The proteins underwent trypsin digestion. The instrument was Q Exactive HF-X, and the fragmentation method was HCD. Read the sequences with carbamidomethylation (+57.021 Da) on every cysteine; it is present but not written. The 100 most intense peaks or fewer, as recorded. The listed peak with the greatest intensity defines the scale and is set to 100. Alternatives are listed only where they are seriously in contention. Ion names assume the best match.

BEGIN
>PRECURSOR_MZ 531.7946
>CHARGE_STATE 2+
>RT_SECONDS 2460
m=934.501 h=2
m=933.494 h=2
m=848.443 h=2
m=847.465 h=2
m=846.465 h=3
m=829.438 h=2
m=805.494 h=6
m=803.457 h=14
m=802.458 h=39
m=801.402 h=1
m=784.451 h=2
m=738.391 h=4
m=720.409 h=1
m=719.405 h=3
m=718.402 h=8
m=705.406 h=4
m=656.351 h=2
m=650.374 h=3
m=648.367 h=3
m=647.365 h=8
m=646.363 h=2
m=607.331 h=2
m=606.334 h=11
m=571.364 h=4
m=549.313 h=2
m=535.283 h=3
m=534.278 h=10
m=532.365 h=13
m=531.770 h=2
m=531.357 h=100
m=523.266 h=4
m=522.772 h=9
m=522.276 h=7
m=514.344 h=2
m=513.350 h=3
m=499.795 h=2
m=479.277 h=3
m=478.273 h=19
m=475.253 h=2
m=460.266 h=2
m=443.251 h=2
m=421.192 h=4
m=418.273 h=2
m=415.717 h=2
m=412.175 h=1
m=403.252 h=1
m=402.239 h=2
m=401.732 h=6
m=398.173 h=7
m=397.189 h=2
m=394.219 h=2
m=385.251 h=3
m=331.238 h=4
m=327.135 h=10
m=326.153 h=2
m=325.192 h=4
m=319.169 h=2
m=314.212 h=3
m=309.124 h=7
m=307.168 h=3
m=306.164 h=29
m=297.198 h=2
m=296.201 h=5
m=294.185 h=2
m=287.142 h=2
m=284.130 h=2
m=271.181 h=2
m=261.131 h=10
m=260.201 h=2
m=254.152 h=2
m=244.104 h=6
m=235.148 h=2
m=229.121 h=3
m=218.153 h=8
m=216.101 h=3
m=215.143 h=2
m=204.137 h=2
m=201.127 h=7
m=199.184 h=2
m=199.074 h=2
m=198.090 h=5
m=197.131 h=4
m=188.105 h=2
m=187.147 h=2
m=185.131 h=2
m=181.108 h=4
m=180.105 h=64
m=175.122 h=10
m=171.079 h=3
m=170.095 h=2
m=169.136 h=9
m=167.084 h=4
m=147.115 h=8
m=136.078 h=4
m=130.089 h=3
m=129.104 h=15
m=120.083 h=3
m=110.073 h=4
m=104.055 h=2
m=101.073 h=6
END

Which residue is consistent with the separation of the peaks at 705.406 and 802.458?
The difference is 97.052, which corresponds to proline (P), residue mass 97.053.

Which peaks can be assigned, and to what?
- y1, 147.12
- y2, 294.19
- y4, 478.27
- y5, 549.31
- y6, 606.33
- y7, 705.41
- y8, 802.46
- y8^2, 401.73
- y9^2, 475.25
- b2, 261.13
- y1-H2O, 129.10
- y1-NH3, 130.09
- y4-H2O, 460.27
- y8-H2O, 784.45
- y9-CH4SO^2, 443.25
- b2-CH4SO, 197.13
- p-CH4SO^2, 499.80
- PVG internal, 254.15
- PVGA internal, 325.19
- Imm-M, 104.06
- Imm-F, 120.08
- y4 iso1, 479.28
- y8 iso1, 803.46

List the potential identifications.
#1 IM(+15.99)PVGAPSFK 99%

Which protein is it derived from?
Enolase (eno, A0A2R7ZY60, Carnobacterium divergens), residues 167 to 176; number of other genes with the same peptide: 1.

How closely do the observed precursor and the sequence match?
A theoretical m/z of 531.7863 puts the error at +15.7 ppm.

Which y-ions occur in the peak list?
y1, y2, y4, y5, y6, y7, y8 and y9.

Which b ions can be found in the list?
b2.